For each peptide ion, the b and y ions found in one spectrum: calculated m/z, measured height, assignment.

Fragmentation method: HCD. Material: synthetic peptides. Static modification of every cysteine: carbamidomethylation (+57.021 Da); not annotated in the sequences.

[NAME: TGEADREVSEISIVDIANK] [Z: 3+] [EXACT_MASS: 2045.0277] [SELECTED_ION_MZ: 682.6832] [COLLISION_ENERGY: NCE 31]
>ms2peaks
131.081	17.3 (y2(2+))
147.113	59.6 (y1)
159.076	51.4 (b2)
261.156	68.2 (y2)
288.119	28.5 (b3)
332.193	32.3 (y3)
429.701	12.6 (b8(2+))
445.277	32.6 (y4)
537.739	9.7 (b10(2+))
560.304	89.2 (y5)
644.361	18.4 (y12(2+))
659.372	80.0 (y6)
759.327	31.9 (b7)
772.456	13.3 (y7)
801.386	10.5 (b15(2+))
844.447	40.5 (y15(2+))
858.395	30.1 (b8)
859.488	86.4 (y8)
879.965	10.9 (y16(2+))
893.447	36.9 (b17(2+))
945.427	22.8 (b9)
972.572	2.8 (y9)
972.997	12.0 (y18(2+))
1074.470	100.0 (b10)
1101.615	1.4 (y10)
1187.554	8.2 (b11)
1188.647	3.3 (y11)
1274.586	7.4 (b12)
END

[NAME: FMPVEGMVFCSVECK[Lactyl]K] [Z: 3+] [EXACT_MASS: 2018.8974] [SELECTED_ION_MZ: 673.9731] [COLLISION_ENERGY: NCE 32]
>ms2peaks
147.113	100.0 (y1)
347.229	74.7 (y2)
411.705	14.5 (y6(2+))
661.301	12.8 (b6)
891.410	7.2 (b8)
982.433	7.4 (y7)
END

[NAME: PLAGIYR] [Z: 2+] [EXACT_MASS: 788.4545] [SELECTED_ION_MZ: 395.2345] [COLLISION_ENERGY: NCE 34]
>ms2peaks
175.119	49.5 (y1)
211.144	14.4 (b2)
290.166	11.4 (y5(2+))
338.182	16.1 (y2)
339.203	6.8 (b4)
451.266	31.3 (y3)
579.325	100.0 (y5)
692.409	99.3 (y6)
END

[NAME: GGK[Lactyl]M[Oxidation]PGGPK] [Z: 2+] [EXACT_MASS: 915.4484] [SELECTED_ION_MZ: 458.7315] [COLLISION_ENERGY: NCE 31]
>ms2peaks
115.050	14.7 (b2)
147.113	5.5 (y1)
228.134	0.5 (y5(2+))
244.166	7.7 (y2)
301.187	18.0 (y3)
301.652	0.4 (y6(2+))
315.166	67.7 (b3)
337.152	0.6 (b7(2+))
358.208	9.0 (y4)
401.710	28.0 (y7(2+))
430.221	8.5 (y8(2+))
455.261	100.0 (y5)
462.202	13.4 (b4)
559.254	0.4 (b5)
602.297	48.8 (y6)
616.276	1.9 (b6)
673.297	1.4 (b7)
802.413	5.9 (y7)
859.434	0.6 (y8)
END

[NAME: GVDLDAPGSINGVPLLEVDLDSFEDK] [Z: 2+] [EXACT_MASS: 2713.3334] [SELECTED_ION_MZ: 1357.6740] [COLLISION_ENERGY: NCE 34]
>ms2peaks
147.113	13.0 (y1)
157.097	5.9 (b2)
262.140	13.6 (y2)
272.124	31.8 (b3)
391.182	7.6 (y3)
500.235	9.1 (b5)
538.251	10.3 (y4)
571.272	6.0 (b6)
625.283	32.1 (y5)
740.310	26.4 (y6)
812.378	5.7 (b9)
853.394	28.6 (y7)
968.421	31.1 (y8)
1067.489	18.5 (y9)
1196.532	15.2 (y10)
1309.616	15.8 (y11)
1519.753	100.0 (y13)
1675.843	7.8 (y15)
END

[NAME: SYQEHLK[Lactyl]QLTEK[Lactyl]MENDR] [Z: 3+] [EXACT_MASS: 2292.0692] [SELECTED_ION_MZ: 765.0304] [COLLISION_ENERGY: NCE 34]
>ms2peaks
175.119	54.8 (y1)
251.103	12.4 (b2)
290.146	7.8 (y2)
379.161	2.7 (b3)
404.189	26.2 (y3)
432.698	9.1 (y6(2+))
479.735	7.9 (b7(2+))
508.204	3.0 (b4)
533.231	57.2 (y4)
543.764	9.8 (b8(2+))
547.743	3.8 (y8(2+))
600.306	4.4 (b9(2+))
645.263	23.5 (b5)
650.830	3.0 (b10(2+))
664.272	100.0 (y5)
758.347	32.4 (b6)
864.388	77.7 (y6)
893.444	2.2 (y13(2+))
958.463	52.2 (b7)
993.431	73.2 (y7)
1086.521	51.1 (b8)
1094.478	80.3 (y8)
1199.605	16.9 (b9)
1207.562	21.9 (y9)
1300.653	3.3 (b10)
1335.621	8.1 (y10)
1429.696	9.8 (b11)
1535.737	4.2 (y11)
1648.821	1.9 (y12)
END

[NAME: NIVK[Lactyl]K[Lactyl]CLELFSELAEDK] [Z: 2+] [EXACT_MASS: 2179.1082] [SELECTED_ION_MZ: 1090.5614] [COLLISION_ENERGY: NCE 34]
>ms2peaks
147.113	9.1 (y1)
228.134	100.0 (b2)
262.140	27.6 (y2)
327.203	48.7 (b3)
391.182	14.3 (y3)
462.219	37.8 (y4)
527.319	18.8 (b4)
575.304	33.5 (y5)
704.346	12.8 (y6)
727.435	6.6 (b5)
791.378	44.8 (y7)
938.447	39.4 (y8)
1051.531	33.0 (y9)
1180.573	28.4 (y10)
1293.657	19.2 (y11)
END

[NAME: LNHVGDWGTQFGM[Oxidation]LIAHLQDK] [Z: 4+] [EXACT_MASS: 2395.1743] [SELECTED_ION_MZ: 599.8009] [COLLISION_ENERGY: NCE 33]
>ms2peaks
147.113	27.3 (y1)
228.134	26.8 (b2)
262.140	32.5 (y2)
320.674	12.4 (y5(2+))
356.193	8.9 (y6(2+))
365.193	43.8 (b3)
390.198	25.6 (y3)
411.698	6.4 (b7(2+))
412.735	5.4 (y7(2+))
464.262	22.4 (b4)
469.277	14.1 (y8(2+))
490.733	9.4 (b9(2+))
503.282	37.6 (y4)
542.795	19.4 (y9(2+))
571.305	22.6 (y10(2+))
636.310	28.7 (b6)
640.341	46.0 (y5)
644.840	43.9 (y11(2+))
708.869	10.7 (y12(2+))
711.378	100.0 (y6)
759.393	6.5 (y13(2+))
822.389	18.3 (b7)
824.462	39.3 (y7)
879.411	36.3 (b8)
937.547	27.1 (y8)
980.458	10.2 (b9)
1084.582	20.5 (y9)
1141.603	12.9 (y10)
END

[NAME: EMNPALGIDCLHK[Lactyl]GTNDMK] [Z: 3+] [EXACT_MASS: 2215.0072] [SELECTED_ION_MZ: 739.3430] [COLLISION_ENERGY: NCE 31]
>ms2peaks
147.113	67.6 (y1)
261.090	62.3 (b2)
278.153	100.0 (y2)
375.133	28.1 (b3)
393.180	26.9 (y3)
472.186	0.8 (b4)
501.737	9.1 (y8(2+))
543.223	6.5 (b5)
558.279	5.4 (y9(2+))
665.292	48.8 (y6)
713.329	12.6 (b7)
780.861	20.3 (y13(2+))
865.408	32.7 (y7)
941.440	2.6 (b9)
1002.467	30.7 (y8)
1560.714	1.3 (y13)
END

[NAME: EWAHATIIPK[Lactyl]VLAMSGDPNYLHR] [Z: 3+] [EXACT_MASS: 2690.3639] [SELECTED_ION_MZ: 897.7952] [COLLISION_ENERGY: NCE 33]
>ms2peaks
175.119	16.7 (y1)
312.178	5.8 (y2)
316.129	1.9 (b2)
400.214	4.8 (y6(2+))
425.262	3.3 (y3)
524.225	7.0 (b4)
529.754	2.4 (y9(2+))
588.325	5.2 (y4)
595.262	11.1 (b5)
610.327	7.3 (b10(2+))
659.861	2.4 (b11(2+))
696.310	9.8 (b6)
702.368	3.5 (y5)
799.421	100.0 (y6)
809.394	19.5 (b7)
914.448	3.3 (y7)
922.478	65.0 (b8)
971.469	16.0 (y8)
1019.531	2.4 (b9)
1058.501	27.6 (y9)
1189.542	26.4 (y10)
1219.647	10.8 (b10)
1260.579	24.0 (y11)
1318.715	5.2 (b11)
1373.663	17.7 (y12)
1472.731	5.6 (y13)
END

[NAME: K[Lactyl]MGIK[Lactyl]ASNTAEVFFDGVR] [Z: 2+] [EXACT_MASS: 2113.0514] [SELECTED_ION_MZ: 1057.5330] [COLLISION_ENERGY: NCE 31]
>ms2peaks
175.119	26.9 (y1)
331.209	37.0 (y3)
332.164	24.6 (b2)
389.185	100.0 (b3)
502.269	31.0 (b4)
593.304	30.9 (y5)
702.385	5.4 (b5)
740.373	23.2 (y6)
773.423	5.9 (b6)
1039.521	18.2 (y9)
1140.568	10.3 (y10)
1341.643	61.8 (y12)
1412.680	35.6 (y13)
1612.797	83.2 (y14)
END

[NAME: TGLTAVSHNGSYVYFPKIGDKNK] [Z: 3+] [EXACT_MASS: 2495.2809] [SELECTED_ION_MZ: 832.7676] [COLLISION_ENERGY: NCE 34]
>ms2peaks
147.113	8.7 (y1)
159.076	1.6 (b2)
261.156	2.1 (y2)
272.160	5.2 (b3)
373.208	4.4 (b4)
384.206	4.7 (b8(2+))
444.245	3.8 (b5)
504.278	70.7 (y4)
674.383	100.0 (y6)
725.852	3.3 (b14(2+))
767.405	9.9 (b8)
911.960	5.6 (b17(2+))
933.979	5.1 (y16(2+))
1046.599	83.5 (y9)
1450.696	8.8 (b14)
1729.891	5.9 (y15)
END